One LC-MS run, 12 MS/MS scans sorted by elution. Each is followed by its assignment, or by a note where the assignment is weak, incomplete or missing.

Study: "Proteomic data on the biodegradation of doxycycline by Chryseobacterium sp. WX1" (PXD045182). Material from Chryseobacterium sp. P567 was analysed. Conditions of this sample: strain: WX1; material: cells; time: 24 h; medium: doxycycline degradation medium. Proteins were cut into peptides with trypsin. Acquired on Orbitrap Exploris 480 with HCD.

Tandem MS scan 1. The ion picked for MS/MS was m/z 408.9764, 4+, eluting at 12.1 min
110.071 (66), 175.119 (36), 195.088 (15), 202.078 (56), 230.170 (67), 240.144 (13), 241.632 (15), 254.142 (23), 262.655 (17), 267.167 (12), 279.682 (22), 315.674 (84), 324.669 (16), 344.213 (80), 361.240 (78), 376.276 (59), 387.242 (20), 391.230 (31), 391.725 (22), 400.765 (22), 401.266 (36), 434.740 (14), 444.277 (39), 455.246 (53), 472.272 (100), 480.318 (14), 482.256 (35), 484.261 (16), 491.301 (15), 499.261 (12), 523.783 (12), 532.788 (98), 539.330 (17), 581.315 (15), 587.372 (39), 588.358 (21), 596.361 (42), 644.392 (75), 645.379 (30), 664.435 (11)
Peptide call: (tmt)-NQPPGQHGPN(deam)K(tmt), probability 0.80 / (tmt)-NQPPGQ(deam)HGPNK(tmt), probability 0.15
Neutral mass: 1631.876 Da
Ions assigned for the leading candidate:
110.071 66 Imm-H
175.119 36 none
195.088 15 internal HG
202.078 56 none
230.170 67 cleaved tag
240.144 13 none
241.632 15 none
254.142 23 none
262.655 17 none
267.167 12 none
279.682 22 none
315.674 84 none
324.669 16 none
344.213 80 b1
361.240 78 none
376.276 59 y1
387.242 20 none
391.230 31 none
391.725 22 y5²⁺
400.765 22 none
401.266 36 none
434.740 14 none
444.277 39 a2
455.246 53 b2-NH3
472.272 100 b2
480.318 14 none
482.256 35 none
484.261 16 y7²⁺
491.301 15 y2
499.261 12 none
523.783 12 none
532.788 98 y8²⁺
539.330 17 none
581.315 15 y9²⁺
587.372 39 none
588.358 21 y3
596.361 42 none
644.392 75 none
645.379 30 y4
664.435 11 none

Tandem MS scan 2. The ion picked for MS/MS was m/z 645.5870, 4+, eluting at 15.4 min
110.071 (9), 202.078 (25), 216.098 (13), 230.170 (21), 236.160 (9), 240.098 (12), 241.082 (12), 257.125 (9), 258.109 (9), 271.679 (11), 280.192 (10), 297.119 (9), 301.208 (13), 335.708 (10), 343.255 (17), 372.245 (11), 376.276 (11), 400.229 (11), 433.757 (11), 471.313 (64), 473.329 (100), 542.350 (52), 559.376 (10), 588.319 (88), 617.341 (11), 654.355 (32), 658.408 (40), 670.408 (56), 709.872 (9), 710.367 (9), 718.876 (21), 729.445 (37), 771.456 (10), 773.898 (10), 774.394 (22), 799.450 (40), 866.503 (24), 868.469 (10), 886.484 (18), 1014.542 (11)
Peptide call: (tmt)-LQAQESQQQ(deam)GQQQHAGQPK(tmt) via the M+1 peak, probability 0.40 / (tmt)-LQAQESQQ(deam)Q(deam)GQQQHAGQPK(tmt), probability 0.35
Neutral mass: 2578.319 Da (M+1 peak)
Ions assigned for the leading candidate:
110.071 9 Imm-H
202.078 25 none
216.098 13 internal SQ
230.170 21 cleaved tag
236.160 9 none
240.098 12 internal QE-H2O
241.082 12 none
257.125 9 internal QQ
258.109 9 internal QE
271.679 11 none
280.192 10 none
297.119 9 none
301.208 13 none
335.708 10 none
343.255 17 b1
372.245 11 none
376.276 11 y1
400.229 11 none
433.757 11 y6²⁺
471.313 64 b2
473.329 100 y2
542.350 52 b3
559.376 10 none
588.319 88 none
617.341 11 none
654.355 32 y10²⁺
658.408 40 y4
670.408 56 b4
709.872 9 none
710.367 9 y11-NH3²⁺
718.876 21 y11²⁺
729.445 37 y5
771.456 10 a5
773.898 10 none
774.394 22 y12-NH3²⁺
799.450 40 b5
866.503 24 y6
868.469 10 b6-H2O
886.484 18 b6
1014.542 11 b7

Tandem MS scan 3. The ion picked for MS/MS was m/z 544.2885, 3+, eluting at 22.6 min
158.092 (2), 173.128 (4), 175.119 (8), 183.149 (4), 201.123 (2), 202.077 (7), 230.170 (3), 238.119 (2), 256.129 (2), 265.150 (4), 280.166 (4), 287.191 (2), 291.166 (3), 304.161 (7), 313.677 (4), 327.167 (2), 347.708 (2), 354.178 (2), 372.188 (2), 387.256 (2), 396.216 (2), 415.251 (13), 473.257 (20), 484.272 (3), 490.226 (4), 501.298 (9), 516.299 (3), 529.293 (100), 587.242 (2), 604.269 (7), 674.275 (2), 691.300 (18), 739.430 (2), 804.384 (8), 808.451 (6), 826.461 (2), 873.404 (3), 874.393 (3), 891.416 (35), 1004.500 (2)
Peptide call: (tmt)-GQNPLSLSNGEER via the M+1 peak, probability 0.90
Matched intensity: 79%
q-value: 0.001
Neutral mass: 1629.844 Da (M+1 peak)
Ions assigned:
158.092 2 y1-NH3
173.128 4 internal LS-CO
175.119 8 y1
183.149 4 none
201.123 2 internal LS
202.077 7 none
230.170 3 cleaved tag
238.119 2 none
256.129 2 none
265.150 4 none
280.166 4 none
287.191 2 b1
291.166 3 none
304.161 7 y2
313.677 4 none
327.167 2 none
347.708 2 none
354.178 2 none
372.188 2 internal LSNG
387.256 2 a2
396.216 2 none
415.251 13 b2
473.257 20 none
484.272 3 none
490.226 4 y4
501.298 9 a3
516.299 3 none
529.293 100 b3
587.242 2 y5-NH3
604.269 7 y5
674.275 2 y6-NH3
691.300 18 y6
739.430 2 b5
804.384 8 y7
808.451 6 b6-H2O
826.461 2 b6
873.404 3 y8-H2O
874.393 3 y8-NH3
891.416 35 y8
1004.500 2 y9

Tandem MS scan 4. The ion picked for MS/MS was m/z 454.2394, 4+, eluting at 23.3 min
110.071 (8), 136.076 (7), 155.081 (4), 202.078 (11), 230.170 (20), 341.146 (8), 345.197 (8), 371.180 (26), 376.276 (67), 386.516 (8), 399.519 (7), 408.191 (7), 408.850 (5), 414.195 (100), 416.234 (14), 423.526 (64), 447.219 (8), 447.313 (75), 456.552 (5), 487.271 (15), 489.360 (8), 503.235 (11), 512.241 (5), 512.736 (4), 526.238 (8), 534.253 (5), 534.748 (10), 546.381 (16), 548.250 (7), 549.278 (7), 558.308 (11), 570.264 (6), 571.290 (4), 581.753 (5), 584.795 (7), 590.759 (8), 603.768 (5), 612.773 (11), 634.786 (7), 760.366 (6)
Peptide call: (tmt)-DAAAATTAAGAEVAK(tmt) with a calcium ion in place of two protons (+37.947 Da); the site is not settled, probability 0.90
Neutral mass: 1812.928 Da
Ions assigned:
110.071 8 none
136.076 7 none
155.081 4 none
202.078 11 none
230.170 20 cleaved tag
341.146 8 none
345.197 8 b1
371.180 26 none
376.276 67 y1
386.516 8 none
399.519 7 none
408.191 7 none
408.850 5 none
414.195 100 none
416.234 14 b2
423.526 64 none
447.219 8 none
447.313 75 y2
456.552 5 none
487.271 15 b3
489.360 8 none
503.235 11 none
512.241 5 none
512.736 4 none
526.238 8 none
534.253 5 none
534.748 10 none
546.381 16 y3
548.250 7 none
549.278 7 none
558.308 11 b4
570.264 6 none
571.290 4 none
581.753 5 none
584.795 7 y10-NH3²⁺
590.759 8 none
603.768 5 none
612.773 11 none
634.786 7 none
760.366 6 none

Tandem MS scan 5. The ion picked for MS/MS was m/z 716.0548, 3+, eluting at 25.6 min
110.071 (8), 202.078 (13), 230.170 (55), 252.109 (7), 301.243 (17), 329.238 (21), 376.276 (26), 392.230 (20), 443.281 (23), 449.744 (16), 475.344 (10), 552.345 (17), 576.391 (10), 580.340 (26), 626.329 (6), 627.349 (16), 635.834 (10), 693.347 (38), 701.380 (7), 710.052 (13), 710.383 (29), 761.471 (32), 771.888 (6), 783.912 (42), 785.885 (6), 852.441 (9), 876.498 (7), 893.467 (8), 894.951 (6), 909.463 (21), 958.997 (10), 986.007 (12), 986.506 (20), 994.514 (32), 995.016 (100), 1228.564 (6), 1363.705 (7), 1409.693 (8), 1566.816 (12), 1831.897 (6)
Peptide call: (tmt)-VNHPSEILEDGQTVK(tmt) + a sodium ion in place of a proton (+21.982 Da) (site open), probability 0.90
Neutral mass: 2145.143 Da
Ions assigned:
110.071 8 Imm-H
202.078 13 none
230.170 55 cleaved tag
252.109 7 internal NH
301.243 17 a1
329.238 21 b1
376.276 26 y1
392.230 20 none
443.281 23 b2
449.744 16 y6²⁺
475.344 10 y2
552.345 17 a3
576.391 10 y3
580.340 26 b3
626.329 6 none
627.349 16 y9²⁺
635.834 10 none
693.347 38 b10²⁺
701.380 7 none
710.052 13 precursor-H2O³⁺
710.383 29 precursor-NH3³⁺
761.471 32 y5
771.888 6 none
783.912 42 y12²⁺
785.885 6 b12²⁺
852.441 9 y13²⁺
876.498 7 none
893.467 8 b6
894.951 6 none
909.463 21 y14²⁺
958.997 10 none
986.007 12 none
986.506 20 none
994.514 32 none
995.016 100 none
1228.564 6 none
1363.705 7 none
1409.693 8 none
1566.816 12 y12
1831.897 6 none

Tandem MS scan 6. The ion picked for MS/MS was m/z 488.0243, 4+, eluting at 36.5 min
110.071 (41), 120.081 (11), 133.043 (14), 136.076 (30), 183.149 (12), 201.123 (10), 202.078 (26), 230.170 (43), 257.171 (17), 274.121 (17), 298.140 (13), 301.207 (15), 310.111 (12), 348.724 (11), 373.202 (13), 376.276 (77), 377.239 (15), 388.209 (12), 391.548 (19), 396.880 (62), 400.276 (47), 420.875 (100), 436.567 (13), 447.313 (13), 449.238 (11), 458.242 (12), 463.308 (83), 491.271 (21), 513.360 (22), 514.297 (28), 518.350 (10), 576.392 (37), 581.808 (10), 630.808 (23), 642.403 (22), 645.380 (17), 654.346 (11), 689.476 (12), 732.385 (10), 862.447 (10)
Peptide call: (tmt)-AVLESAGIHDILSK(tmt) and a calcium ion in place of two protons (+37.947 Da), position not fixed by the fragments, probability 0.90
Neutral mass: 1948.068 Da
Ions assigned:
110.071 41 Imm-H
120.081 11 none
133.043 14 none
136.076 30 none
183.149 12 none
201.123 10 internal LS
202.078 26 none
230.170 43 cleaved tag
257.171 17 none
274.121 17 none
298.140 13 none
301.207 15 b1
310.111 12 none
348.724 11 none
373.202 13 none
376.276 77 y1
377.239 15 none
388.209 12 y12⁴⁺
391.548 19 none
396.880 62 none
400.276 47 b2
420.875 100 none
436.567 13 y10³⁺
447.313 13 none
449.238 11 none
458.242 12 none
463.308 83 y2
491.271 21 none
513.360 22 b3
514.297 28 none
518.350 10 none
576.392 37 y3
581.808 10 none
630.808 23 b10²⁺
642.403 22 b4
645.380 17 none
654.346 11 y10²⁺
689.476 12 y4
732.385 10 none
862.447 10 none

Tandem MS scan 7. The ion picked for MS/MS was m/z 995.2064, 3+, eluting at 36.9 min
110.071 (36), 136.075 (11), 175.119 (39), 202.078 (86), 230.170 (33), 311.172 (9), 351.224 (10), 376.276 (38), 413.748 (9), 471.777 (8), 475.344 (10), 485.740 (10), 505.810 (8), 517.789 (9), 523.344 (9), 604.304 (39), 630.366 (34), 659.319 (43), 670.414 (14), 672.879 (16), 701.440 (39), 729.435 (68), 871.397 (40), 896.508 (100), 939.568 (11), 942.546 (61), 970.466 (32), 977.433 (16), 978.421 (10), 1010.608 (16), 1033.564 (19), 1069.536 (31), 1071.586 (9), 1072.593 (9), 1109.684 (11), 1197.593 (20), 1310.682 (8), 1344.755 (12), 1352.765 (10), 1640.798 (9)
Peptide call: (tmt)-AISQ(deam)VPLAVNEPVNSYEPGSPEVK(tmt), probability 0.85
Matched intensity: 39%
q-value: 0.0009
Neutral mass: 2982.597 Da
Ions assigned:
110.071 36 none
136.075 11 Imm-Y
175.119 39 none
202.078 86 none
230.170 33 cleaved tag
311.172 9 internal PVN
351.224 10 y4²⁺
376.276 38 y1
413.748 9 none
471.777 8 y7²⁺
475.344 10 y2
485.740 10 none
505.810 8 none
517.789 9 none
523.344 9 none
604.304 39 none
630.366 34 b4
659.319 43 none
670.414 14 none
672.879 16 none
701.440 39 y4
729.435 68 b5
871.397 40 none
896.508 100 none
939.568 11 b7
942.546 61 y7
970.466 32 none
977.433 16 none
978.421 10 none
1010.608 16 b8
1033.564 19 none
1069.536 31 none
1071.586 9 y8
1072.593 9 y8 isotope
1109.684 11 b9
1197.593 20 none
1310.682 8 none
1344.755 12 none
1352.765 10 b11
1640.798 9 none

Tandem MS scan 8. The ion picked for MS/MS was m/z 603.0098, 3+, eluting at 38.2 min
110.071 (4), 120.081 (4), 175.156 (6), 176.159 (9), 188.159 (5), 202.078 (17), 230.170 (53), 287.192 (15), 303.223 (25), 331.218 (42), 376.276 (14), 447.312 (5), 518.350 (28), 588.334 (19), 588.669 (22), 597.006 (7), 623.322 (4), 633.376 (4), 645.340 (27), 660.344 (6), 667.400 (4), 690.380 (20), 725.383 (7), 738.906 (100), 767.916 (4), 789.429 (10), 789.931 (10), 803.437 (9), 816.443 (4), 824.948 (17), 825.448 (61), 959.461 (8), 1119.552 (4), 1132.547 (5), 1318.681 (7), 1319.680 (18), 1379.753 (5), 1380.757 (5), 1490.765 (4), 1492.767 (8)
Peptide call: (tmt)-TPPAAIQLMDAAK(tmt), carrying a sodium ion in place of a proton (+21.982 Da) at an undetermined site, probability 0.90
Neutral mass: 1806.008 Da
Ions assigned:
110.071 4 none
120.081 4 none
175.156 6 none
176.159 9 none
188.159 5 none
202.078 17 none
230.170 53 cleaved tag
287.192 15 none
303.223 25 a1
331.218 42 b1
376.276 14 y1
447.312 5 y2
518.350 28 y3
588.334 19 none
588.669 22 none
597.006 7 precursor-H2O³⁺
623.322 4 none
633.376 4 none
645.340 27 none
660.344 6 none
667.400 4 b5
690.380 20 y11²⁺
725.383 7 none
738.906 100 y12²⁺
767.916 4 none
789.429 10 none
789.931 10 none
803.437 9 none
816.443 4 none
824.948 17 none
825.448 61 none
959.461 8 none
1119.552 4 none
1132.547 5 none
1318.681 7 none
1319.680 18 none
1379.753 5 y11
1380.757 5 y11 isotope
1490.765 4 none
1492.767 8 none

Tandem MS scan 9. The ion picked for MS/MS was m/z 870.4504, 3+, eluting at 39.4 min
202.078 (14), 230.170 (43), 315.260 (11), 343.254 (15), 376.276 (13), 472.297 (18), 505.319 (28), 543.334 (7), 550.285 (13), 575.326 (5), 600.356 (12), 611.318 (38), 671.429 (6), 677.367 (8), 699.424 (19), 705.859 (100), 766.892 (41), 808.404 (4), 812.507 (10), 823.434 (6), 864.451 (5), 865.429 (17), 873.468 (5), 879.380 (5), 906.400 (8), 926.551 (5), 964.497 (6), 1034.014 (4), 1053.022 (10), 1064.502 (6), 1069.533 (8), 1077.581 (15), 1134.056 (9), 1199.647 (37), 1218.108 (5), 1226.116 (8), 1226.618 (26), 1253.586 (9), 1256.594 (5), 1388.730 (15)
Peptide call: (tmt)-IEAGVINTGDPVDIVGMGDEK(tmt) with a sodium ion in place of a proton (+21.982 Da) (unlocalised), probability 0.90
Neutral mass: 2608.329 Da
Ions assigned:
202.078 14 none
230.170 43 cleaved tag
315.260 11 a1
343.254 15 b1
376.276 13 y1
472.297 18 b2
505.319 28 y2
543.334 7 b3
550.285 13 none
575.326 5 none
600.356 12 b4
611.318 38 none
671.429 6 a5
677.367 8 y4
699.424 19 b5
705.859 100 y11²⁺
766.892 41 none
808.404 4 y5
812.507 10 b6
823.434 6 none
864.451 5 precursor-H2O³⁺
865.429 17 y6
873.468 5 none
879.380 5 none
906.400 8 none
926.551 5 b7
964.497 6 y7
1034.014 4 y18²⁺
1053.022 10 none
1064.502 6 none
1069.533 8 y19²⁺
1077.581 15 y8
1134.056 9 y20²⁺
1199.647 37 b10
1218.108 5 none
1226.116 8 none
1226.618 26 none
1253.586 9 none
1256.594 5 none
1388.730 15 none

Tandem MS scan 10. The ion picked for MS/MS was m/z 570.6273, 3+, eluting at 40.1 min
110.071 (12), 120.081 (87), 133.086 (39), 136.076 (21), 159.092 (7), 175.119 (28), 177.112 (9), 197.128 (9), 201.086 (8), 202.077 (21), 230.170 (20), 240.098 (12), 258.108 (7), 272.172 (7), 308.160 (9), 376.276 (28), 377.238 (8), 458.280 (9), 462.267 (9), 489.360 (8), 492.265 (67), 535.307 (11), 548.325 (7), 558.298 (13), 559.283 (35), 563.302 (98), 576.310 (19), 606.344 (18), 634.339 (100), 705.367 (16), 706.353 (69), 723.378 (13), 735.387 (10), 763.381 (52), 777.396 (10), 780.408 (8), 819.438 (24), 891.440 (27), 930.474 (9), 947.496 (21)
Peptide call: unassigned
Neutral mass: 1708.860 Da

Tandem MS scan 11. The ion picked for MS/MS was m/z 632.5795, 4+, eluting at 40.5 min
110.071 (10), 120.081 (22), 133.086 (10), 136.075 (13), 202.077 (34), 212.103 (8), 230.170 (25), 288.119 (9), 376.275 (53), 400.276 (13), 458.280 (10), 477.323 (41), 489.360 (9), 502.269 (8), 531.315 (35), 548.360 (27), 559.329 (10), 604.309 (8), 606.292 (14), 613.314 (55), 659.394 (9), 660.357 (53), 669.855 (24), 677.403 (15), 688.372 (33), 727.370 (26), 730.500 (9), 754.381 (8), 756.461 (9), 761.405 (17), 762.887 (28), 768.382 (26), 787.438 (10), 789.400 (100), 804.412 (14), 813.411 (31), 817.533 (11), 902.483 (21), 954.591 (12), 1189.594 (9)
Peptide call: unassigned
Neutral mass: 2526.289 Da

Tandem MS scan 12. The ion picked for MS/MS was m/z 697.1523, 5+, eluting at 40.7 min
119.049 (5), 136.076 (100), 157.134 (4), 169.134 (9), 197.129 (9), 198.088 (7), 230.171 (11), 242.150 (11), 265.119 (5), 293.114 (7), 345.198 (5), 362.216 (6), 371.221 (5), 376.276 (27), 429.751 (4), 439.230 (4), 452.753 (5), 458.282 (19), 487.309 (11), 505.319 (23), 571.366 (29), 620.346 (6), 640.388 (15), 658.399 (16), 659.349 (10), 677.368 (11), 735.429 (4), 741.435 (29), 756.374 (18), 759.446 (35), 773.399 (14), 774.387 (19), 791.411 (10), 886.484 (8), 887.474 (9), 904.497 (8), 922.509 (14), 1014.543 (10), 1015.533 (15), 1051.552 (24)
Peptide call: no peptide assigned
Neutral mass: 3480.725 Da